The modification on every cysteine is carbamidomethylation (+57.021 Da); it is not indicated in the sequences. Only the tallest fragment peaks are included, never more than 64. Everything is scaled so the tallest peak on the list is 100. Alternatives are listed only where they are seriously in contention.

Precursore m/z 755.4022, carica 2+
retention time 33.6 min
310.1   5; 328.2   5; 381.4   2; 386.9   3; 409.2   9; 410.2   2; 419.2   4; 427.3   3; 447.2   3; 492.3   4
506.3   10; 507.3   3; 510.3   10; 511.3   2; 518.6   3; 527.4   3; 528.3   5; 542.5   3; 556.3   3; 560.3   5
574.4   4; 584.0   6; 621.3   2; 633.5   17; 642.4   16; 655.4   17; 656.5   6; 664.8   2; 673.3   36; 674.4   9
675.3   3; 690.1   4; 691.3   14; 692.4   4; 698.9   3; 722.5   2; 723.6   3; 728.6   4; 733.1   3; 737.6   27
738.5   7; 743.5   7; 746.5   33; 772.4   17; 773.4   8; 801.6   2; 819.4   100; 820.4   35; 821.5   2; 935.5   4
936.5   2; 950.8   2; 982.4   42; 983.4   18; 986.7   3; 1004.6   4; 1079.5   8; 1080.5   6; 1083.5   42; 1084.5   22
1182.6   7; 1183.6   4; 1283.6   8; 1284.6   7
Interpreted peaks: 819.4 (y7), 1083.5 (y9), 982.4 (y8), 673.3 (b6-H2O), 820.4 (y7+i), 746.5 (prec-H2O²⁺), 1084.5 (y9+i), 983.4 (y8+i), 633.5 (y11-H2O²⁺), 642.4 (y11²⁺), 691.3 (b6), 506.3 (y4), 510.3 (b5-H2O), 674.4 (b6-H2O+i), 409.2 (b4-H2O), 1283.6 (y11), 1182.6 (y10), 1284.6 (y11+i), 310.1 (b3-H2O), 528.3 (b5), 328.2 (b3), 1183.6 (y10+i), 1004.6 (b9), 692.4 (b6+i), 419.2 (y3), 507.3 (y4+i), 698.9 (y12²⁺), 427.3 (b4), 621.3 (y5)
Suggested sequence: LLTVTYPTDSPFR
Certainty: almost certain
Elemental formula: C70H108N16O21 | Precursor error: +1.6 ppm | Intensity explained: 72% | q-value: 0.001 | Neutral mass: 1508.790 Da | Order not fixed by the main ion series: P7-T8, P11-R13

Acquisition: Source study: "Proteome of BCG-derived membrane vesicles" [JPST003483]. Organism of origin: Mycobacterium tuberculosis variant bovis BCG. The sample: strain: BCG; material: membrane vesicles; extract: SDS-PAGE in-gel tryptic digest. The protein sample was treated with trypsin for digestion. Analysis was carried out on LTQ Orbitrap Velos Pro. Expect fragment mass errors of up to 0.5 m/z.